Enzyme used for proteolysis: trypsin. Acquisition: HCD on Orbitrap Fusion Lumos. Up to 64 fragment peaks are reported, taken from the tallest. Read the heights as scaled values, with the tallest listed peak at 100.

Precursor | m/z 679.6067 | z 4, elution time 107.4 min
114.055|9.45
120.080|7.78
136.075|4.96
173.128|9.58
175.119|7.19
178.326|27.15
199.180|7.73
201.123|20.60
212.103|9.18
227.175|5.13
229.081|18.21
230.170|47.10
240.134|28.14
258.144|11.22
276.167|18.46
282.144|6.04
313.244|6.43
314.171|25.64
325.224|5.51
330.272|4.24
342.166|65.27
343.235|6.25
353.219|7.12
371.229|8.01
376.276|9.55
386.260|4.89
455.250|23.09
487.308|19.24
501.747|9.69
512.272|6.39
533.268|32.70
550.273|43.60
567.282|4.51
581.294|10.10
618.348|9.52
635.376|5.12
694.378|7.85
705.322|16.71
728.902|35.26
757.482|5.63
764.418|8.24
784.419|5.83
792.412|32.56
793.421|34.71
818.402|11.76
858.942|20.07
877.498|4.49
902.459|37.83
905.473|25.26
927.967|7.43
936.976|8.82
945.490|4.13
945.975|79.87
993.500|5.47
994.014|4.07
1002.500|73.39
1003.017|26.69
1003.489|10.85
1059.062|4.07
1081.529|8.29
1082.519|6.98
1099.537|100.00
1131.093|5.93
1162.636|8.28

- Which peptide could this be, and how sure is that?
  (ac)-ADLLGSILSSMEK(tmt)PPSLGDQETR (high, 99%)

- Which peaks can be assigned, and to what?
  y(10) (1099.537), y(15)(2+) (945.975), b(3) (342.166), cleaved tag (230.170), y(10)(2+) (550.273), y(14)(2+) (902.459), y(11)(2+) (728.902), y(12)(2+) (793.421), y(4) (533.268), internal-LGS-18 (240.134), a(3) (314.171), b(4) (455.250), internal-SI (201.123), y(13)(2+) (858.942), internal-EK(tmt) (487.308), y(2) (276.167), b(2) (229.081), y(6) (705.322), y(7) (818.402), internal-LGS (258.144), b(6)-18 (581.294), y(9)(2+) (501.747), internal-SI-28 (173.128), internal-MEK(tmt) (618.348), b(1) (114.055), y(15)-18(2+) (936.976), y(10)-18 (1081.529), internal-LLGS (371.229), b(7)-18 (694.378), internal-LL-28 (199.180), y(1) (175.119), y(10)-17 (1082.519), b(5) (512.272), internal-PPS (282.144), y(19)(2+) (1131.093), y(12)-18(2+) (784.419), internal-LL (227.175), y(17)(2+) (1059.062)